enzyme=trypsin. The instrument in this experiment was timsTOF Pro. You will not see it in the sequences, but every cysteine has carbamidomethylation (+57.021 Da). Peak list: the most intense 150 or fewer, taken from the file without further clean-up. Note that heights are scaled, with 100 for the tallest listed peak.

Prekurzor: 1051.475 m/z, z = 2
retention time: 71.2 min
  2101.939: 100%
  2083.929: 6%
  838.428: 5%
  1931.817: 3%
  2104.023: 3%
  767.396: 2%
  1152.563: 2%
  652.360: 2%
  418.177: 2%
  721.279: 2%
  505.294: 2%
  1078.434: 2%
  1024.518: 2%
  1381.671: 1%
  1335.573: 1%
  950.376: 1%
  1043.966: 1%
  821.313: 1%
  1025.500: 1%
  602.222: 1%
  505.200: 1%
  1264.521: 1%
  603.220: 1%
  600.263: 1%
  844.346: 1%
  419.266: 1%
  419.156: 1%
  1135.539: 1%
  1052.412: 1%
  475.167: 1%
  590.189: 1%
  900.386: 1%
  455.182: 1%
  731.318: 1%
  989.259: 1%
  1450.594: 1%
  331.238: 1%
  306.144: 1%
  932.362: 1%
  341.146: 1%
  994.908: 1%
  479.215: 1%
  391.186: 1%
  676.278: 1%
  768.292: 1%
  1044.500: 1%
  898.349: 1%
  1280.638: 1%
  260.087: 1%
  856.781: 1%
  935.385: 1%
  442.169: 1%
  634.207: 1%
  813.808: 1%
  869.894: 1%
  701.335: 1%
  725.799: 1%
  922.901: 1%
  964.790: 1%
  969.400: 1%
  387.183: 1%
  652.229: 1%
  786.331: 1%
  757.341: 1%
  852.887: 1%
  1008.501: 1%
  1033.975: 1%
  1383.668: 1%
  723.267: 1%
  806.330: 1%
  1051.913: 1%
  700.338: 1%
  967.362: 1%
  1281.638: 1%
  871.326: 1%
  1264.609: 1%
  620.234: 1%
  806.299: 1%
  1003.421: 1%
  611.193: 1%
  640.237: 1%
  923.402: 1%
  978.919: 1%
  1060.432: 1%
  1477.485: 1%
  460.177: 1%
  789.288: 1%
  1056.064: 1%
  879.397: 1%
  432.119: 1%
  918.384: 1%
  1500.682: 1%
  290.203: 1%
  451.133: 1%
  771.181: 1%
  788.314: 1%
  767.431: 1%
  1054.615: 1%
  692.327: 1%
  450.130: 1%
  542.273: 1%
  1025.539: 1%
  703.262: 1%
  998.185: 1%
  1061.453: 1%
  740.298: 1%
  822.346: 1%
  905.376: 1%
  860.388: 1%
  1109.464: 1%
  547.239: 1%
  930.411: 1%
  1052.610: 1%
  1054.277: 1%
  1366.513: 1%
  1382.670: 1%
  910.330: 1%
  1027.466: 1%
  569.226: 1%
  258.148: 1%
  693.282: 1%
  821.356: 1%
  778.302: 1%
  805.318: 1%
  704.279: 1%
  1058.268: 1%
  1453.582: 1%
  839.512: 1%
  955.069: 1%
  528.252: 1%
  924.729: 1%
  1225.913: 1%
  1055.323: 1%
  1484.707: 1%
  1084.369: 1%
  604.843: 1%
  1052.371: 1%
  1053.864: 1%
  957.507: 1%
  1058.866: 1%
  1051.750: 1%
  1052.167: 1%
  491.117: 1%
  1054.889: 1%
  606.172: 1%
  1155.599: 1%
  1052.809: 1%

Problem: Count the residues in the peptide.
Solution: It has 19 residues.

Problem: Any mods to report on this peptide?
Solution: No modifications to list.

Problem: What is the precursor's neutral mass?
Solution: From (m/z − 1.00728) × 2 we get 2100.935 Da.

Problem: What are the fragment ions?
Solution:
- 331.238: y3
- 505.294: y5
- 652.360: y6
- 767.396: y7
- 838.428: y8
- 1024.518: y9
- 1152.563: y10
- 1280.638: y11
- 1381.671: y12
- 922.901: y16^2+
- 1931.817: y17
- 258.148: b3
- 418.177: b4
- 505.200: b5
- 620.234: b6
- 721.279: b7
- 950.376: b9
- 1078.434: b10
- 1264.521: b11
- 1335.573: b12
- 1450.594: b13
- 1135.539: y10-NH3
- 602.222: b6-H2O
- 703.262: b7-H2O
- 932.362: b9-H2O
- 1060.432: b10-H2O
- 693.282: a7
- 2101.939: parent
- 450.130: SCSD internal
- 603.220: b6-H2O isotope
- 923.402: y16^2+ isotope
- 1281.638: y11 isotope
- 1382.670: y12 isotope
- 1383.668: y12 2nd isotope

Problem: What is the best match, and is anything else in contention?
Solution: LGSCSDTTQQWADFSSALK, probability 99%

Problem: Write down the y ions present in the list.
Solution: y3, y5, y6, y7, y8, y9, y10, y11, y12, y16 and y17.

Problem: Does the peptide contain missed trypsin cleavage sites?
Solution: None were missed.